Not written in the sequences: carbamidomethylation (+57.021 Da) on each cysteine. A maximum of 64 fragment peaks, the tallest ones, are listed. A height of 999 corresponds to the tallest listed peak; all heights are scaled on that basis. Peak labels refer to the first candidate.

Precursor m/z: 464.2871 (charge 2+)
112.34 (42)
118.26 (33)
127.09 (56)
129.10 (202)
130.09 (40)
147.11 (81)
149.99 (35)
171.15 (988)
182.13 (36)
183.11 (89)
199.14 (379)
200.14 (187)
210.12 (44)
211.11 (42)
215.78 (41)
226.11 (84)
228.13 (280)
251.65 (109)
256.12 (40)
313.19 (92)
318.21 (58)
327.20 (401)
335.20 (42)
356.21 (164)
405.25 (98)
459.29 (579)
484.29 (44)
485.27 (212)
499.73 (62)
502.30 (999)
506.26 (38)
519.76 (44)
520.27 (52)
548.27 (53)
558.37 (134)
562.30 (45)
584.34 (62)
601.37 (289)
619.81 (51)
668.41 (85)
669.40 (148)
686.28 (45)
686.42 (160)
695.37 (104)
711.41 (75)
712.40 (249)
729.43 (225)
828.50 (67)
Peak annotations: y4 (502.30) | a2 (171.15) | b3 (327.20) | b2 (199.14) | y5 (601.37) | int VQ (228.13) | y6-NH3 (712.40) | y6 (729.43) | y4-NH3 (485.27) | y1-H2O (129.10) | int VQ-CO (200.14) | y6-H2O^2 (356.21) | y4^2 (251.65) | y3 (405.25) | y1 (147.11) | y6-H2O (711.41) | y7 (828.50) | y5-NH3 (584.34) | y2 (318.21) | y4-H2O (484.29) | y1-NH3 (130.09)
Best hit: VVQVPSK[+43.0058]K (very likely)
Mods: carbamylation on K7
Theoretical neutral mass: 926.5549 Da
Explained intensity: 70%
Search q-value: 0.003
Source protein: Methanethiol oxidase (LOC110081523, A0A6J0TZM2)
Protein positions: 289-296
Protein's organism: Pogona vitticeps

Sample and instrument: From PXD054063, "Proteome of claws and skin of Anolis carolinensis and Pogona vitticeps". The study's record names Anolis carolinensis and Pogona vitticeps. The study tests whether genes linked to claws (hair keratin homologs and epidermal differentiation complex genes EDYM1 and EDCCs) are expressed as proteins in lizard claws. Claws or claw-bearing toes and skin of the green anole and bearded dragon were compared by shotgun proteomics. Sample conditions: material: back skin. Protein digestion was performed with trypsin. How were the spectra acquired? On Orbitrap Exploris 480, using HCD.